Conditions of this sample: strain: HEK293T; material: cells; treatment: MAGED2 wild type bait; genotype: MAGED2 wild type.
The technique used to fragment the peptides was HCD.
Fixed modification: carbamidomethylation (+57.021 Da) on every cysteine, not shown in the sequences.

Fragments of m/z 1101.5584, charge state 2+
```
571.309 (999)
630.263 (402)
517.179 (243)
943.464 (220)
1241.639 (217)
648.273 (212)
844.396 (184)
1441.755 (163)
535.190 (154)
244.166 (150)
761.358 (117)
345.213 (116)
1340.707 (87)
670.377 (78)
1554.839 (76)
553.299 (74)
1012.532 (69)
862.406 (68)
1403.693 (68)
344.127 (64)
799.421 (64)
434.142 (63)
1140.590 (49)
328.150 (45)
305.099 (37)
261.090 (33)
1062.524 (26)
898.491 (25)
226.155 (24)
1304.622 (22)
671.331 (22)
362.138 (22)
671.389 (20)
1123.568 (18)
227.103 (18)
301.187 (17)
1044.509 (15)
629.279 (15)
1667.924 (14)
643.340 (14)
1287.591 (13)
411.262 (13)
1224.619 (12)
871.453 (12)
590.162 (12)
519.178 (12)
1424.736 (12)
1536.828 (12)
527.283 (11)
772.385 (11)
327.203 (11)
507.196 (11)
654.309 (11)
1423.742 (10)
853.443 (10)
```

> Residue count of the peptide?
Length: 19 residues.

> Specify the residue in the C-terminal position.
K = lysine.

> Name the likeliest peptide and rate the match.
  (carb)-MMQTLLTVTQNVEVPETPK - 0.99

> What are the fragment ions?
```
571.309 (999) [y5]
630.263 (402) [unassigned]
517.179 (243) [unassigned]
943.464 (220) [unassigned]
1241.639 (217) [y11]
648.273 (212) [unassigned]
844.396 (184) [unassigned]
1441.755 (163) [y13]
535.190 (154) [unassigned]
244.166 (150) [y2]
761.358 (117) [unassigned]
345.213 (116) [y3]
1340.707 (87) [y12]
670.377 (78) [y6]
1554.839 (76) [y14]
553.299 (74) [y5-H2O]
1012.532 (69) [y9]
862.406 (68) [unassigned]
1403.693 (68) [b12]
344.127 (64) [unassigned]
799.421 (64) [y7]
434.142 (63) [unassigned]
1140.590 (49) [y10]
328.150 (45) [internal-PET]
305.099 (37) [unassigned]
261.090 (33) [unassigned]
1062.524 (26) [b9]
898.491 (25) [y8]
226.155 (24) [y2-H2O]
1304.622 (22) [unassigned]
671.331 (22) [unassigned]
362.138 (22) [unassigned]
671.389 (20) [unassigned]
1123.568 (18) [y10-NH3]
227.103 (18) [internal-PE]
301.187 (17) [unassigned]
1044.509 (15) [unassigned]
629.279 (15) [unassigned]
1667.924 (14) [y15]
643.340 (14) [unassigned]
1287.591 (13) [unassigned]
411.262 (13) [unassigned]
1224.619 (12) [y11-NH3]
871.453 (12) [unassigned]
590.162 (12) [unassigned]
519.178 (12) [unassigned]
1424.736 (12) [y13-NH3]
1536.828 (12) [y14-H2O]
527.283 (11) [unassigned]
772.385 (11) [unassigned]
327.203 (11) [y3-H2O]
507.196 (11) [unassigned]
654.309 (11) [unassigned]
1423.742 (10) [y13-H2O]
853.443 (10) [unassigned]
```

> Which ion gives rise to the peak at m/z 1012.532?
The ion y9 gives the peak at m/z 1012.532; it corresponds to the last 9 residues (NVEVPETPK), charge 1+.

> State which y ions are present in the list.
y2, y3, y5, y6, y7, y8, y9, y10, y11, y12, y13, y14 and y15.